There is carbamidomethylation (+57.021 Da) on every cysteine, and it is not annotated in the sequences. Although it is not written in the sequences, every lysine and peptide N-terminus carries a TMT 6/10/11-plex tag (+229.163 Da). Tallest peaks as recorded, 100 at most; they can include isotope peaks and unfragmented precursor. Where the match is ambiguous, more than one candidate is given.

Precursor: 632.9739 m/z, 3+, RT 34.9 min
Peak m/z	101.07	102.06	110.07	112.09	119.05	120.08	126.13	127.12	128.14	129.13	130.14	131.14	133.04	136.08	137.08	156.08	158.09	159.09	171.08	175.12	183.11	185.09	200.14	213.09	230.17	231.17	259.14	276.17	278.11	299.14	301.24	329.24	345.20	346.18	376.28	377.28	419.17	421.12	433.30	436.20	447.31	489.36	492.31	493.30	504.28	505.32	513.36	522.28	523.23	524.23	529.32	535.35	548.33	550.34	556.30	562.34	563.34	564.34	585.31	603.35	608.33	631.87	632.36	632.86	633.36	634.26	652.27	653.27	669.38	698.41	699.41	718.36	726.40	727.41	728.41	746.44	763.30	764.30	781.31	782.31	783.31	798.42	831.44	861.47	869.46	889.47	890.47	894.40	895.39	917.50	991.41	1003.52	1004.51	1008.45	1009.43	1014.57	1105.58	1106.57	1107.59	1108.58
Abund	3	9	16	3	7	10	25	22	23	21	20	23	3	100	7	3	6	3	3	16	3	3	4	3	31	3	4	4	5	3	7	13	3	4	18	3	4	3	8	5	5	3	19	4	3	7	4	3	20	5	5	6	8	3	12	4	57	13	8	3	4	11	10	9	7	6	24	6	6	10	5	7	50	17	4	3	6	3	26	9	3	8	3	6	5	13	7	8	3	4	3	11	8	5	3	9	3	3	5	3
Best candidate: VYAYYNLEESCTR (prob. 99%)
PTMs: only the fixed ones; Share of listed intensity explained: 70%; Cleavages seen: 12 of 12; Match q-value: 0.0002; From protein: Complement C3 (C3, P01024); Position in protein: 1479-1491; Protein's organism: Homo sapiens
Peaks accounted for:
m/z 102.06: Imm-E
m/z 112.09: Imm-R-NH3
m/z 126.13: tag reporter
m/z 127.12: tag reporter
m/z 128.14: tag reporter
m/z 129.13: tag reporter
m/z 130.14: tag reporter
m/z 131.14: tag reporter
m/z 133.04: Imm-C(cam)
m/z 136.08: Imm-Y
m/z 137.08: Imm-Y M+1
m/z 158.09: y1-NH3
m/z 175.12: y1
m/z 230.17: intact tag
m/z 231.17: intact tag M+1
m/z 259.14: y2-NH3
m/z 276.17: y2
m/z 278.11: int. YN
m/z 301.24: a1
m/z 329.24: b1
m/z 419.17: y3-NH3
m/z 436.20: y3
m/z 492.31: b2
m/z 523.23: y4
m/z 524.23: y4 M+1
m/z 535.35: a3
m/z 563.34: b3
m/z 564.34: b3 M+1
m/z 652.27: y5
m/z 653.27: y5 M+1
m/z 698.41: a4
m/z 699.41: a4 M+1
m/z 726.40: b4
m/z 727.41: b4 M+1
m/z 728.41: b4 M+2
m/z 763.30: y6-H2O
m/z 764.30: y6-H2O M+1
m/z 781.31: y6
m/z 782.31: y6 M+1
m/z 783.31: y6 M+2
m/z 861.47: a5
m/z 889.47: b5
m/z 890.47: b5 M+1
m/z 894.40: y7
m/z 991.41: y8-NH3
m/z 1003.52: b6
m/z 1008.45: y8

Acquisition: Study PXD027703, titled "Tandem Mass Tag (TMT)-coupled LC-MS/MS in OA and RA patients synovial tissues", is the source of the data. The sample was taken from Homo sapiens. Conditions of this sample: run type: fraction series; material: synovial tissue; mixed groups: rheumatoid arthritis pools and osteoarthritis pools; extract: high pH reversed-phase peptide fraction. Proteins were proteolysed with trypsin. Instrument and fragmentation method: Q Exactive, HCD.